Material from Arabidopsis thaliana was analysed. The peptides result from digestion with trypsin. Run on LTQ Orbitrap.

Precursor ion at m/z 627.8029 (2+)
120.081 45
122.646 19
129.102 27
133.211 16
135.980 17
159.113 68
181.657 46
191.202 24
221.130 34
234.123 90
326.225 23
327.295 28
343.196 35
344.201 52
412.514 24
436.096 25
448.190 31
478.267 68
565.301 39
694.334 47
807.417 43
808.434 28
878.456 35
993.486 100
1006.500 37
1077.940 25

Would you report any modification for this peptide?
No modifications to list.

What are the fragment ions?
478.267: y4
565.301: y5 +S
694.334: y6 +E
807.417: y7 +L
878.456: y8 +A
993.486: y9 +D
448.190: b4
129.102: y1-H2O
234.123: a2
120.081: imm(F)

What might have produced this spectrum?
NFDALESPFSK
P(correct): 99%

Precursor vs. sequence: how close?
m/z calculated: 627.8037. Resulting error: -1.3 ppm.

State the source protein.
Putative WD-repeat membrane protein (T1J1.5, Q9ZPH3), residues 790 to 800 (not unique: other genes encoding it, 4).